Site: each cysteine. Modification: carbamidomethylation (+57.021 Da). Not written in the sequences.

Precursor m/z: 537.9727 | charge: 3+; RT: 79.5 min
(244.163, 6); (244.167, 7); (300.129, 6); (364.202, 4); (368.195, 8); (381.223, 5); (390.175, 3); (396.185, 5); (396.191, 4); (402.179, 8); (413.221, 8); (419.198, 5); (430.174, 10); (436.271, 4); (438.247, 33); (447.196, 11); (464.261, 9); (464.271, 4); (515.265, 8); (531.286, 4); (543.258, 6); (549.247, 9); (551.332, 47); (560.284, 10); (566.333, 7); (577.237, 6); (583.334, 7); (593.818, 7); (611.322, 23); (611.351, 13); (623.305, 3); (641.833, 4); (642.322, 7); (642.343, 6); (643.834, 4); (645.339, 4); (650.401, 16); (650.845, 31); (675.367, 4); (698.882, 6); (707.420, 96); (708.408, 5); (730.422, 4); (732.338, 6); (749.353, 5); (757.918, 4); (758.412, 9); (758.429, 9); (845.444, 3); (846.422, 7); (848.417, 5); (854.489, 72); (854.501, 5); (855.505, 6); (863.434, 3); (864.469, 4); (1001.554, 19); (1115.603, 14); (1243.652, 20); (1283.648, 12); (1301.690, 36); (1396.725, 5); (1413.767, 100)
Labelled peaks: 244.167 (y2); 381.223 (y3); 438.247 (y4); 551.332 (y5); 650.401 (y6); 707.420 (y7); 854.489 (y8); 1001.554 (y9); 1115.603 (y10); 593.818 (y11^2+); 1243.652 (y12); 650.845 (y13^2+); 1413.767 (y14); 611.351 (b7); 758.412 (b8); 364.202 (y3-NH3); 1283.648 (y13-NH3); 642.322 (y13-NH3^2+); 1396.725 (y14-NH3); 698.882 (y14-NH3^2+); 730.422 (a8); 300.129 (internal-GGAN); 390.175 (internal-GANF)
Possible sequences:
- VVIGGANFFGVLGHPK, secure, 99%
Mass error: +1.8 ppm | Bonds covered: 13 of 15 | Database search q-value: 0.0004 | Precursor neutral mass: 1610.896 Da | Peptide ends: one end was not made by the enzyme | Residues whose order the peaks leave open: P15-K16

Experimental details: enzyme=trypsin. Mass spectrometer: timsTOF HT.